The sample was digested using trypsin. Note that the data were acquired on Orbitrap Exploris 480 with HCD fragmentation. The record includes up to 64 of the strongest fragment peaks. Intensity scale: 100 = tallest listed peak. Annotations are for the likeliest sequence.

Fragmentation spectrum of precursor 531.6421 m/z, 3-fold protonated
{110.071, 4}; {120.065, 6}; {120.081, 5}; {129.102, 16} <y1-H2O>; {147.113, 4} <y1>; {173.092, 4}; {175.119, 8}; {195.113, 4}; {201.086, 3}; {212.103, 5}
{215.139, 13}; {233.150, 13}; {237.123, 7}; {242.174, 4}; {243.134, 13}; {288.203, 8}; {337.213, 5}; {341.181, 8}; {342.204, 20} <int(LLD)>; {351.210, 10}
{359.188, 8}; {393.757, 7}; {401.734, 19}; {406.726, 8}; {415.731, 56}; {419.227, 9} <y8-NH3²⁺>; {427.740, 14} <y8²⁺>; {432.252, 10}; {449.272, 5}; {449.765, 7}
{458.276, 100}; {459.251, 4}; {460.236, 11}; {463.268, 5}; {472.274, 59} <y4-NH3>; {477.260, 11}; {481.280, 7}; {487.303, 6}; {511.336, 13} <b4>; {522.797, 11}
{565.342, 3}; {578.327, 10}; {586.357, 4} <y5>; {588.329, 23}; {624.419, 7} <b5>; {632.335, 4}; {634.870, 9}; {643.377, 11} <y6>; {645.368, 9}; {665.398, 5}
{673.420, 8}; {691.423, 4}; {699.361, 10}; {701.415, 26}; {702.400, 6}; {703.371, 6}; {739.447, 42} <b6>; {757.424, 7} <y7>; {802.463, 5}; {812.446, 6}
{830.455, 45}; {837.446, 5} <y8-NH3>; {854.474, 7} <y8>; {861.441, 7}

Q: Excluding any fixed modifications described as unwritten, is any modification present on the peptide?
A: No.

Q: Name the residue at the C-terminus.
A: Lysine, written K.

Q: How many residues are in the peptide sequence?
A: 14 residues long.

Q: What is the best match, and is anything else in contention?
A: IRQLLDPNGPDVKK - very strong

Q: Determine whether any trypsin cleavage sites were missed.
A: 2: after R2 and K13.

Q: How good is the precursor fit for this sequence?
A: The theoretical m/z is 531.6421, which gives an error of -0.1 ppm.

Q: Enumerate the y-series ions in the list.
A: y1, y5, y6, y7 and y8.